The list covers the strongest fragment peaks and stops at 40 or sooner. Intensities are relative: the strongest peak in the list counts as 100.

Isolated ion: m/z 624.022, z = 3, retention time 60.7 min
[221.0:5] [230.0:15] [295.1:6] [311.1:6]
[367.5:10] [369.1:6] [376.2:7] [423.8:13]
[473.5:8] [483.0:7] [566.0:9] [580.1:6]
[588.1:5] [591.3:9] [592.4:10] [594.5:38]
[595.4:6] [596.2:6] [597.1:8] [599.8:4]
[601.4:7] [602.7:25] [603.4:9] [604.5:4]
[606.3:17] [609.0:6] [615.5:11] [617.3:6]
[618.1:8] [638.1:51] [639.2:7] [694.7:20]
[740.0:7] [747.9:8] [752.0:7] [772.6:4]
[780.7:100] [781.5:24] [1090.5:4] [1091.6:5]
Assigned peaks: {"376.2": "y1", "367.5": "y2++", "423.8": "y3++", "473.5": "y4++", "566.0": "y6++", "594.5": "y7++", "638.1": "y8++", "694.7": "y9++", "752.0": "y10++", "780.7": "y11++", "311.1": "b2", "483.0": "b4", "740.0": "b7", "747.9": "b12++", "618.1": "parent-H2O+++"}
Best hit: YM[Oxidation]GDLSGGQVLK[TMT6plex]K[TMT6plex], probability 0.99
Modifications: oxidation on M2, a TMT 6/10/11-plex tag on K12 and a TMT 6/10/11-plex tag on K13; Calculated monoisotopic mass: 1869.0436 Da; Cleavages seen: 10 of 12

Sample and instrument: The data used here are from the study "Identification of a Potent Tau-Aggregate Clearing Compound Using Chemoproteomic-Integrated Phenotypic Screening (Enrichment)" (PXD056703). organism=Homo sapiens. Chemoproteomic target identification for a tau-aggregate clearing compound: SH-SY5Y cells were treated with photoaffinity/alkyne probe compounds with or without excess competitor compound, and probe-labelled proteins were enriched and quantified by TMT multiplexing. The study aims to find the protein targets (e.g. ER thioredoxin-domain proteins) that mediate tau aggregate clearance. Sample details: strain: SH-SY5Y; material: cell lysate; extract: streptavidin enrichment of probe-labelled proteins. The digest was prepared with trypsin. Data were collected with CID fragmentation on Orbitrap Fusion Lumos. Expect fragment mass errors of up to 0.5 m/z.